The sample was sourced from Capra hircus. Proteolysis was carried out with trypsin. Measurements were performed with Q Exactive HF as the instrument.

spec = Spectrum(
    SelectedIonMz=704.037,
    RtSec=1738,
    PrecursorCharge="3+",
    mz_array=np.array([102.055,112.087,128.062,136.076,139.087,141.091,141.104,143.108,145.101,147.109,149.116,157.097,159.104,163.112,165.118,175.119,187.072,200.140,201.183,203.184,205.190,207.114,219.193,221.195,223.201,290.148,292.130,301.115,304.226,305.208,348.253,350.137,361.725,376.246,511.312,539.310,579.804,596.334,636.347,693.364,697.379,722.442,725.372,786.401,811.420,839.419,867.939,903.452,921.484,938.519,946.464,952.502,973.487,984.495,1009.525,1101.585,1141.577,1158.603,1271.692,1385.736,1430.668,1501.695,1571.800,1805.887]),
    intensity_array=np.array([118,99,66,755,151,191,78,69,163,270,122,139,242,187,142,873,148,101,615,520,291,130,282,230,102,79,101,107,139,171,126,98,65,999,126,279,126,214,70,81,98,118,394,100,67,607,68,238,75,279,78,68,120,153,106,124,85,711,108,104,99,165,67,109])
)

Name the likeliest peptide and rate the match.
(+304.21)-AYGENIGYSEK(+304.21)DR 99%

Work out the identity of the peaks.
{"b(1)": 376.246, "y(1)": 175.119, "Imm-Y": 136.076, "y(7)": 1158.603, "b(5)": 839.419, "b(4)": 725.372, "b(2)": 539.310, "y(5)": 938.519, "b(3)": 596.334, "GE internal": 187.072, "y(7)^2+": 579.804, "a(2)": 511.312, "a(1)": 348.253, "y(6)": 1101.585, "y(3)": 722.442, "Imm-E": 102.055, "y(8)": 1271.692, "GEN internal": 301.115, "b(7)": 1009.525, "y(9)": 1385.736, "y(11)^2+": 786.401, "Imm-R-17": 112.087, "a(4)": 697.379, "YGE internal": 350.137, "y(7)-17": 1141.577, "y(9)^2+": 693.364, "y(2)": 290.148, "y(5)-17": 921.484, "y(8)^2+": 636.347, "y(12)^2+": 867.939, "b(6)": 952.502, "a(5)": 811.420, "y(11)": 1571.800, "y(3)^2+": 361.725}